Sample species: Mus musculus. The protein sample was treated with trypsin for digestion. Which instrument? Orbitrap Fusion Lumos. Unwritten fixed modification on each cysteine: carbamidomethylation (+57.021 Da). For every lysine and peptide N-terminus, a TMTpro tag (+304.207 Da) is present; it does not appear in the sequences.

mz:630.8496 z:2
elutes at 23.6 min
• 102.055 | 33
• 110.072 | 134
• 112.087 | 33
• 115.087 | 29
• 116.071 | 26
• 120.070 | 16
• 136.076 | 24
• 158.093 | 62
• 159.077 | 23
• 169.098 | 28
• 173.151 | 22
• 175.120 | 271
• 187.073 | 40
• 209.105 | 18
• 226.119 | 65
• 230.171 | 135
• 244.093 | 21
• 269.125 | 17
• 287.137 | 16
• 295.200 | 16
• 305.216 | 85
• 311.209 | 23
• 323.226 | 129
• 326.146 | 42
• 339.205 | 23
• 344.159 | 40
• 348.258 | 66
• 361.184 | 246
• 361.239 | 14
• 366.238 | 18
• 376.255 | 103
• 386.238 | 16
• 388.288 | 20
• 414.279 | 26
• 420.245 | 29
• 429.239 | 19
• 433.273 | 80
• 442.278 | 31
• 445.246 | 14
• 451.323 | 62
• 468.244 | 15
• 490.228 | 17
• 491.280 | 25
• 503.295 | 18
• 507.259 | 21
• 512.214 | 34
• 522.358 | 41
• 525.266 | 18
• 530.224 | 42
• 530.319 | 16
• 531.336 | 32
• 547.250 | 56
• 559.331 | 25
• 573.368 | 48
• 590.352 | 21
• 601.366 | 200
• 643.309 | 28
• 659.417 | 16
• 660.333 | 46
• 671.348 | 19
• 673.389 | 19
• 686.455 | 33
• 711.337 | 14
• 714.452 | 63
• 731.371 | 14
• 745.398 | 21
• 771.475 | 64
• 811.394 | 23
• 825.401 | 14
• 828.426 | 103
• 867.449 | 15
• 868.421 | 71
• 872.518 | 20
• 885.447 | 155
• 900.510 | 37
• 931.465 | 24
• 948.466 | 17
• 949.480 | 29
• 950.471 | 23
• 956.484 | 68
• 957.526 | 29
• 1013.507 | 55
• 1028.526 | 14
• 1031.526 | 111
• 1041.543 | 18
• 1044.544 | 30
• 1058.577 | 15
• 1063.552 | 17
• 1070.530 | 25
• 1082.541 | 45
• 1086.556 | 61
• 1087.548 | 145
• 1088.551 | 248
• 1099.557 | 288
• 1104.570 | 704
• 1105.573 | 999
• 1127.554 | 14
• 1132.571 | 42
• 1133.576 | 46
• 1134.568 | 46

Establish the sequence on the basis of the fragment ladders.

From precursor m/z 630.8496 and charge 2+, the neutral mass comes to 1259.685 Da.

y-ion ladder, read starting at the C-terminus, from H2O plus a proton (19.018):
y1 175.120: +156.102 = R
y? 361.184: +186.064 = a mass that would fit W, or A + D, or E + G
y? 490.228: +129.044 = E
y? 547.250: +57.022 = G
y? 660.333: +113.083 = L/I
y? 731.371: +71.038 = A
y? 828.426: +97.055 = P
y? 885.447: +57.021 = G
Last y ion to MH+: 375.24 = A with the terminal +304.21

We read the b series from the N-terminus, starting from a proton (1.007):
b1 376.255: +375.248 = A with the terminal +304.21
b2 433.273: +57.018 = G
b4 601.366: +168.093 = a mass that would fit A + P
b5 714.452: +113.086 = L/I
b6 771.475: +57.023 = G
b7 900.510: +129.035 = E
b8 957.526: +57.016 = G
Taking water and the last b ion from MH+ leaves 285.16 = a mass that would fit E + R, or V + W

From b 957.526, y 175.120 and the neutral mass: 129.05 = E

Peptide: AGPALGEGER | calculated mass: 1259.679 Da. Telling L from I takes more than these masses.

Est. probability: 99%
What each peak is:
175.12: y(1)
361.18: y(3)
490.23: y(4)
547.25: y(5)
660.33: y(6)
731.37: y(7)
828.43: y(8)
885.45: y(9)
376.26: b(1)
433.27: b(2)
601.37: b(4)
714.45: b(5)
771.48: b(6)
900.51: b(7)
957.53: b(8)
158.09: y(1)-NH3
287.14: y(2)-NH3
344.16: y(3)-NH3
530.22: y(5)-NH3
643.31: y(6)-NH3
811.39: y(8)-NH3
867.45: y(9)-H2O
868.42: y(9)-NH3
348.26: a(1)
573.37: a(4)
686.46: a(5)
872.52: a(7)
226.12: int GPA
244.09: int GEG
339.21: int GPAL
468.24: int PALGE
525.27: int PALGEG
102.06: immonium E
112.09: immonium R-NH3
305.22: intact tag